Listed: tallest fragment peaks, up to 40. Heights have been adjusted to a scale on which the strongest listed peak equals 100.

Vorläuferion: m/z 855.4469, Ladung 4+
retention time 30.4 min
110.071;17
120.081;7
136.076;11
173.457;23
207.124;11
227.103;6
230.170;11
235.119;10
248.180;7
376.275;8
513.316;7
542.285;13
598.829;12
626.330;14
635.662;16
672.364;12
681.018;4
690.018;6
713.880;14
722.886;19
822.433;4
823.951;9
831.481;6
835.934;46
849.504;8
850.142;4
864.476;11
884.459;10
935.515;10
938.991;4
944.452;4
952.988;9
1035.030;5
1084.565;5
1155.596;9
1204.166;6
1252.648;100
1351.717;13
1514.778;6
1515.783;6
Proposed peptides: {"[Acetyl]-TTTQK[TMT6plex]HDLFTPEPHYVPGYAGFFPQLR": "90%"}
Modifications: acetylation on the N-terminus and a TMT 6/10/11-plex tag on K5; Elemental formula: C158[13C]4H233N38[15N]O43; Monoisotopic mass: 3417.7349 Da; Error: +6.9 ppm; Share of listed intensity explained: 79%; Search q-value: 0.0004; Observed mass: 3417.758 Da
Ions assigned:
Imm-H	110.071
Imm-F	120.081
Imm-Y	136.076
int. PH-CO	207.124
b2-H2O	227.103
whole tag	230.170
int. PH	235.119
y4	513.316
b7 2+	542.285
b8 2+	598.829
b14 3+	635.662
b9 2+	672.364
b15 3+	690.018
b10-H2O 2+	713.880
b10 2+	722.886
b5	831.481
b12 2+	835.934
y7	864.476
b13 2+	884.459
y8	935.515
b14 2+	952.988
y10	1155.596
y11	1252.648
y12	1351.717
y13	1514.778
y13 iso1	1515.783

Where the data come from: The specimen is from Homo sapiens. The sample was digested using trypsin. Fragmentation was carried out by HCD, with Orbitrap Fusion as the instrument.